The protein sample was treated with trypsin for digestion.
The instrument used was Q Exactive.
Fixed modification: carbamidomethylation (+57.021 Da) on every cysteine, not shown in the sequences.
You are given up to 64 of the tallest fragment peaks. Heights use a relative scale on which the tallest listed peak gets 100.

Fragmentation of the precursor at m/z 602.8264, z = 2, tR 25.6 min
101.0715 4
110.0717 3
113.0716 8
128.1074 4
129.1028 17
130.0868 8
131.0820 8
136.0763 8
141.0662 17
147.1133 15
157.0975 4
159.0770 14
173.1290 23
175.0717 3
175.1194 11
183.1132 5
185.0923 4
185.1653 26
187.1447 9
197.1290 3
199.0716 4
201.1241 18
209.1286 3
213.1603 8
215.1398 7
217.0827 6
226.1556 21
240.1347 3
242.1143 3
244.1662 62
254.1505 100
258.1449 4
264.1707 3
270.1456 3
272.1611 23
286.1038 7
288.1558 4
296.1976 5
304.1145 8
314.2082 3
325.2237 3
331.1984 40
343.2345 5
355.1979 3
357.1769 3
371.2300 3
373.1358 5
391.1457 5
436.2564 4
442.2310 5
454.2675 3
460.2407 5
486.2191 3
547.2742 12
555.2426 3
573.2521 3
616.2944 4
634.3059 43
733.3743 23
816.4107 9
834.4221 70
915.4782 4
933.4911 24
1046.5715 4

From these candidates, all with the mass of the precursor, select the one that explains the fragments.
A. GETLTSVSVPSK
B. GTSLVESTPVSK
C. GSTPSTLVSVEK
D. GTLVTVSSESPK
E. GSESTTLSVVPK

D

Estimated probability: 99%
Peak annotations: b3-H2O = 254.15 | y8 = 834.42 | y2 = 244.17 | y6 = 634.31 | y3 = 331.20 | int(LV-CO) = 185.17 | y9 = 933.49 | y7 = 733.37 | int(VT-CO) = 173.13 | b3 = 272.16 | y2-H2O = 226.16 | int(VT) = 201.12 | b2-H2O = 141.07 | y1-H2O = 129.10 | y1 = 147.11 | b2 = 159.08 | y5 = 547.27 | int(TL-CO) = 187.14 | y8-H2O = 816.41 | int(SSE) = 304.11 | int(LV) = 213.16 | a2 = 131.08 | y1-NH3 = 130.09 | int(TL) = 215.14 | int(SSE-H2O) = 286.10 | int(SE) = 217.08 | a4 = 343.23 | int(SSES) = 391.15 | y4 = 460.24 | y4-H2O = 442.23 | int(TLV-H2O) = 296.20 | int(VT-H2O) = 183.11 | int(TVS) = 288.16 | y6-H2O = 616.29 | int(SP) = 185.09 | int(SE-H2O) = 199.07 | y10 = 1046.57 | y9-H2O = 915.48 | int(SP-CO) = 157.10 | int(TLV) = 314.21 | b5-H2O = 454.27 | int(TL-H2O) = 197.13 | int(SS) = 175.07 | b4 = 371.23 | int(TVS-H2O) = 270.15